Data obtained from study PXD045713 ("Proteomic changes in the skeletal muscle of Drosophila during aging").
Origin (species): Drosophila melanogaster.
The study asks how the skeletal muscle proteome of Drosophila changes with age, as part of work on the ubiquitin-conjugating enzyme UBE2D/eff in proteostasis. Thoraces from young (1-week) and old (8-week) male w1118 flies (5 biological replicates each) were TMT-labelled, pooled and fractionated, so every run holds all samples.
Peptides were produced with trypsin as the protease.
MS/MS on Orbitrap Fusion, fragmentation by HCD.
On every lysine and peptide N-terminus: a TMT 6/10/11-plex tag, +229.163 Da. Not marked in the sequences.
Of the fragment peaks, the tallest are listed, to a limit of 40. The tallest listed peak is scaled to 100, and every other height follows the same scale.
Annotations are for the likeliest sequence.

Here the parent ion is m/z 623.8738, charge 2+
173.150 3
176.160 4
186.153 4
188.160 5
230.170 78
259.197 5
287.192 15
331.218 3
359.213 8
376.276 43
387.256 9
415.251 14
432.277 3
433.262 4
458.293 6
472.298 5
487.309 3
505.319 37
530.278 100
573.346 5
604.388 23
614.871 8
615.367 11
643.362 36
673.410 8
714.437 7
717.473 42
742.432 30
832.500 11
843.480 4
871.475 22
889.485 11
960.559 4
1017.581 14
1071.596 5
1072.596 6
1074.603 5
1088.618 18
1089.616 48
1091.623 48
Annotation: 376.28 (y1), 505.32 (y2), 604.39 (y3), 717.47 (y4), 832.50 (y5), 960.56 (y6), 287.19 (b1), 415.25 (b2), 530.28 (b3), 643.36 (b4), 742.43 (b5), 871.48 (b6), 487.31 (y2-H2O), 259.20 (a1), 387.26 (a2), 714.44 (a5), 843.48 (a6), 614.87 (parent-H2O++), 615.37 (parent-NH3++), 230.17 (intact tag)
ID: GQDLVEK (0.99)
Modifications: only the fixed ones
Elemental formula: C49[13C]8H97N11[15N]2O17
Mass error: -0.3 ppm
Matched intensity: 70%
Bonds covered: 6 of 6
Order taken from the database: none